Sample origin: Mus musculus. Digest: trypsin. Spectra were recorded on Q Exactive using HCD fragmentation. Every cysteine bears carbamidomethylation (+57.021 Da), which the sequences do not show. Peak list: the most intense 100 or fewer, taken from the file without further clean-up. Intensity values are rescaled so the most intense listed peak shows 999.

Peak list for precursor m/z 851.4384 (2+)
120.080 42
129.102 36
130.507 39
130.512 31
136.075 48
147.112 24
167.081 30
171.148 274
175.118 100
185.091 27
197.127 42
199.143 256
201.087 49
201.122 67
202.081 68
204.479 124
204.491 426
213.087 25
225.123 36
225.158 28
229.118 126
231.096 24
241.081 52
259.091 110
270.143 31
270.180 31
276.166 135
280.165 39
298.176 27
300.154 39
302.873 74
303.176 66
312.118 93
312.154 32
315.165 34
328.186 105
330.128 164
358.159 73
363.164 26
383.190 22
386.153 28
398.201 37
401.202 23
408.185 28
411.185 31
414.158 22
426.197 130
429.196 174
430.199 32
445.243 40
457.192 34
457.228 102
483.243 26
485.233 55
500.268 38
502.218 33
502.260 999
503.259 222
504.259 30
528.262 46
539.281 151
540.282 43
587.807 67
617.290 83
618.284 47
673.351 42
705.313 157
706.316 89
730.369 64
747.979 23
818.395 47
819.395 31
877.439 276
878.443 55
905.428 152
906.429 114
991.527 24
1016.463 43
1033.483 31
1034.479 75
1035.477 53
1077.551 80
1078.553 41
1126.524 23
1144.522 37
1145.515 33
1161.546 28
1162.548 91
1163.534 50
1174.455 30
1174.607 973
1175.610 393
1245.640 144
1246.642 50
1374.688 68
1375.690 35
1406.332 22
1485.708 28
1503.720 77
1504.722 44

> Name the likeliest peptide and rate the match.
1) VVEEAPSIFLDPETR (almost certain)

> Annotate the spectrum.
- Imm-F, 120.08
- internal-PS-H2O, 167.08
- a2+, 171.15
- y1+, 175.12
- internal-PS, 185.09
- b2+, 199.14
- internal-EA, 201.09
- internal-SI, 201.12
- internal-DP, 213.09
- internal-VE, 229.12
- internal-ET, 231.10
- internal-EE-H2O, 241.08
- internal-EE, 259.09
- y2+, 276.17
- internal-PSI-H2O, 280.17
- internal-PSI, 298.18
- internal-EEA-H2O, 312.12
- b3+, 328.19
- internal-EEA, 330.13
- internal-VEE, 358.16
- internal-VEEA, 429.20
- internal-VEEA isotope, 430.20
- internal-PSIF, 445.24
- b4+, 457.23
- y4-NH3+, 485.23
- a5+, 500.27
- y4+, 502.26
- y4+ isotope, 503.26
- y4+ 2nd isotope, 504.26
- b5+, 528.26
- y9++, 539.28
- y10++, 587.81
- y5+, 617.29
- internal-PSIFLD, 673.35
- y6+, 730.37
- y7+, 877.44
- y7+ isotope, 878.44
- y9+, 1077.55
- y9+ isotope, 1078.55
- y10+, 1174.61
- y10+ isotope, 1175.61
- y11+, 1245.64
- y11+ isotope, 1246.64
- y12+, 1374.69
- y12+ isotope, 1375.69
- y13-H2O+, 1485.71
- y13+, 1503.72
- y13+ isotope, 1504.72

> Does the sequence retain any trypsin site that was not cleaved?
Count: 0.

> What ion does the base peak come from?
m/z 502.260 represents y4+, namely the last 4 residues (PETR), charge 1+.

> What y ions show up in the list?
y1, y2, y4, y5, y6, y7, y9, y10, y11, y12 and y13.

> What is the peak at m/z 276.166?
m/z 276.166, ion y2+, the last 2 residues (TR), charge 1+.